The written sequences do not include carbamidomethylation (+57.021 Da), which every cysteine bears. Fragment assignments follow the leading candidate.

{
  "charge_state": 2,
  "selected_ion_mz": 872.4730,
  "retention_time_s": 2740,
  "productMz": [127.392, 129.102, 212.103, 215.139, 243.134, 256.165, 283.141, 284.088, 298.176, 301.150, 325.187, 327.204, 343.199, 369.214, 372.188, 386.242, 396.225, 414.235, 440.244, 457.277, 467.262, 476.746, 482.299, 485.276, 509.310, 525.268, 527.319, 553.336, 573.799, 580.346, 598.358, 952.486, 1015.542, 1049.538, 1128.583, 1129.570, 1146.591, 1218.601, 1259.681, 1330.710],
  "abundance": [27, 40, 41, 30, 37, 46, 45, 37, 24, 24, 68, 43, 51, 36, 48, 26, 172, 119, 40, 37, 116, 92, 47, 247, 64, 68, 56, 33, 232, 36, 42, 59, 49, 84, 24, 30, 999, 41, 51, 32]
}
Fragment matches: y12 (1146.591), b6 (485.276), y12²⁺ (573.799), b5-H2O (396.225), b5 (414.235), b6-H2O (467.262), y10²⁺ (476.746), y11 (1049.538), y11²⁺ (525.268), b4-H2O (325.187), y10 (952.486), b4 (343.199), internal-ALA (256.165), internal-ALAA (327.204), b7 (598.358), b3-H2O (212.103), a6 (457.277), b7-H2O (580.346), b15 (1330.710), y12-NH3 (1129.570), a5 (386.242), y12-H2O (1128.583)
Proposed sequence: ASALAALPPPPSADAAPAR
Conf.: 0.90
Theoretical neutral mass: 1742.9315 Da; Intensity explained: 78%; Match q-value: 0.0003; Order taken from the database: A1-L4, P10-A15, A16-R19

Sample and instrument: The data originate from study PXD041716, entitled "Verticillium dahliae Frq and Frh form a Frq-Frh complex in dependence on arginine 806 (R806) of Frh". Species of origin: Verticillium dahliae JR2. Recorded for this sample: strain: JR2; material: mycelium; medium: simulated xylem medium (liquid); time: 2 days. Proteins were digested with trypsin. Measured on Q Exactive HF (HCD).